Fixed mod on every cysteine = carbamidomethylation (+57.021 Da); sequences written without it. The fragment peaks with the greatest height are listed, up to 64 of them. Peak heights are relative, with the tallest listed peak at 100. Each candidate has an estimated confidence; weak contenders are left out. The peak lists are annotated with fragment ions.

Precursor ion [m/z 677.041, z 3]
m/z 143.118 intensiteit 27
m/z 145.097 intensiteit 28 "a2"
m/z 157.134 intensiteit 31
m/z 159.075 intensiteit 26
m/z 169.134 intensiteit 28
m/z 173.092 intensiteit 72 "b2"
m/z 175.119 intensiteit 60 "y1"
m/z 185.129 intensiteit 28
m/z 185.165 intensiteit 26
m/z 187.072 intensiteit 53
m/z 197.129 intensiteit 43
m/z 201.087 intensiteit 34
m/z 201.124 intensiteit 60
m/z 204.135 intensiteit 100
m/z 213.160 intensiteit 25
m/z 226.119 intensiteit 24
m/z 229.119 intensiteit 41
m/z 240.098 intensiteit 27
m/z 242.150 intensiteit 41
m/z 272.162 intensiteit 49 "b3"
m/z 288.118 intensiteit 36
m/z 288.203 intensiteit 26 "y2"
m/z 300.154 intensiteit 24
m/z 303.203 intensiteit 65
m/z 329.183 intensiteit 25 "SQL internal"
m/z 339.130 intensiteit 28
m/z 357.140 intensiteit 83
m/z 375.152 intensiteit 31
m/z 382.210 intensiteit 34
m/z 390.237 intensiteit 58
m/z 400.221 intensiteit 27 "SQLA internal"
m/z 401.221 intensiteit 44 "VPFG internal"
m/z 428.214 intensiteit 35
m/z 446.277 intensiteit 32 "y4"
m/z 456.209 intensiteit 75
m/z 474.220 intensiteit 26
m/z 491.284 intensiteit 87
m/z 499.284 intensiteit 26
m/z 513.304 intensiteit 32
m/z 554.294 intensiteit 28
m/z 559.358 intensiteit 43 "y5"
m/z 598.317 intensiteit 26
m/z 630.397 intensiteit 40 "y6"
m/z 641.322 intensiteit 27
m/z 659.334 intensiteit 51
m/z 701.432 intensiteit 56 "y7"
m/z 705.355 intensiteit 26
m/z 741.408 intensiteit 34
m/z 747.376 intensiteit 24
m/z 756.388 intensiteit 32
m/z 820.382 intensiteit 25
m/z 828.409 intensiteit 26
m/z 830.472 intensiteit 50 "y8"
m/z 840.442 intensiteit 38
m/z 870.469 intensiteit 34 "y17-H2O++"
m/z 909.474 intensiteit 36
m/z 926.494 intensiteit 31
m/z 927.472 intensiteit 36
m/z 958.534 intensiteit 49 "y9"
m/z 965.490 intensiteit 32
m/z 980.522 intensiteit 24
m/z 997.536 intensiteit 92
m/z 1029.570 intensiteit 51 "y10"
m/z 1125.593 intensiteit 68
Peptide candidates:
* TAVPFGVSQLAQEAAIASLR (confidence 0.99)
Modifications: none
Explained intensity: 26%
Bond coverage: 11 of 19
Source protein: Aromatic amino acid aminotransferase (pat1, A0ABY3Z2F3)
Location: 248-267
Taxon: Streptomyces rimosus
Order taken from the database: T1-A2, P4-L10, A17-S18

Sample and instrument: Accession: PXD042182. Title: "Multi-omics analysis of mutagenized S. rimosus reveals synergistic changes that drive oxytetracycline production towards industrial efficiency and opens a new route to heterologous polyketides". This sample is of Streptomyces rimosus subsp. rimosus origin. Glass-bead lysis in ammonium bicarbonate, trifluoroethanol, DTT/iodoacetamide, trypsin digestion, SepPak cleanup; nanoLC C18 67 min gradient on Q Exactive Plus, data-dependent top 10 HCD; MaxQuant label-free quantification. Sample conditions: material: cells. The proteins were cleaved with trypsin. The software merged each recognised isotope cluster into one peak at charge 1.